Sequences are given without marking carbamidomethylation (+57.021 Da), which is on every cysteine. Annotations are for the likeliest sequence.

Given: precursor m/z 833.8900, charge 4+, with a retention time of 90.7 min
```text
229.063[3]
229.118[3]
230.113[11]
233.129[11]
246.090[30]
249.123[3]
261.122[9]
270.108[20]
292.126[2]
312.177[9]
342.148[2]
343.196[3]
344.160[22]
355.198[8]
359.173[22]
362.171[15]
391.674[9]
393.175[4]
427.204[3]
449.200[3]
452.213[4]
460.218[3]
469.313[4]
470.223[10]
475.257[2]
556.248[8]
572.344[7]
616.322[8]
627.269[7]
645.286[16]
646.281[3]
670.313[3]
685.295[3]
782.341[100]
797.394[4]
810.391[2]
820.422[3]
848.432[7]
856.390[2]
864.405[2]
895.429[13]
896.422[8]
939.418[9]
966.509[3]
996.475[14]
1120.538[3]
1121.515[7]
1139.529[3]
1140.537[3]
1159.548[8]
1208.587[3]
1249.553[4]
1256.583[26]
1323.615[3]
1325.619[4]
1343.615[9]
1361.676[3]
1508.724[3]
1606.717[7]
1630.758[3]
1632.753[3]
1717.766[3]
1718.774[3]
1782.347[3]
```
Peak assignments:
mz,ion
312.177,y2
427.204,y3
556.248,y4
685.295,y5
782.341,y6
391.674,y6(2+)
895.429,y7
996.475,y8
1159.548,y9
1256.583,y10
1343.615,y11
246.090,b2
359.173,b3
460.218,b4
1606.717,b13
1325.619,y11-H2O
1140.537,y20-H2O(2+)
229.063,b2-NH3
342.148,b3-NH3
229.118,internal-DI
230.113,internal-TQ
233.129,internal-PY-CO
261.122,internal-PY
270.108,internal-PGD
292.126,internal-QY
343.196,internal-ITQ
344.160,internal-PYT-H2O
362.171,internal-PYT
393.175,internal-TQY
449.200,internal-SPYT
470.223,internal-PGDIS
475.257,internal-PYTI
627.269,internal-PEEDR
670.313,internal-PDRETA
Putative peptide: NMITQYWPDRETAPGDISPYTIPEEDRH selected as M+1
Confidence: highly likely, 90%
Molecular formula: C146H215N39O49S
Calculated mass: 3330.5252 Da
Share of listed intensity explained: 75%
Protein: Importin-7 (IPO7, O95373)
Position in protein: 62-89
Organism: Homo sapiens

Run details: Sample species: Homo sapiens. Sample details: material: cultured cells; fraction: HILIC fraction 14. Fragmentation type: HCD.